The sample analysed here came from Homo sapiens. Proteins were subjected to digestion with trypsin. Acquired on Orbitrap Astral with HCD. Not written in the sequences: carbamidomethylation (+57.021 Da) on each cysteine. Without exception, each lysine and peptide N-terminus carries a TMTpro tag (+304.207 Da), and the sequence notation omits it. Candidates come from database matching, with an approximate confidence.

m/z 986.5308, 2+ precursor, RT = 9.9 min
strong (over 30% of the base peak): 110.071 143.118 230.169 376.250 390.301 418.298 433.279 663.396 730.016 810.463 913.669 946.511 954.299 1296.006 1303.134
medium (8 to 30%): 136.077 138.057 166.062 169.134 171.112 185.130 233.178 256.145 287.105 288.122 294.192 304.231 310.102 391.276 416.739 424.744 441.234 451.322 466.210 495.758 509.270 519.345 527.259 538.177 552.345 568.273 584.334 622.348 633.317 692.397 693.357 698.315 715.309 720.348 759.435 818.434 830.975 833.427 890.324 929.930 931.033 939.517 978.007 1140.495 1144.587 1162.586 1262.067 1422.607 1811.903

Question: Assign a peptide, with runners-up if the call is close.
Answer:
#1 ANDDLLSEFPDK (0.99)

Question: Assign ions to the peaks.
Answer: {"376.250": "b1", "451.322": "y1", "663.396": "y3", "720.348": "b4", "810.463": "y4", "833.427": "b5", "939.517": "y5", "946.511": "b6", "978.007": "parent-NH3++", "1144.587": "b8-H2O", "1162.586": "b8"}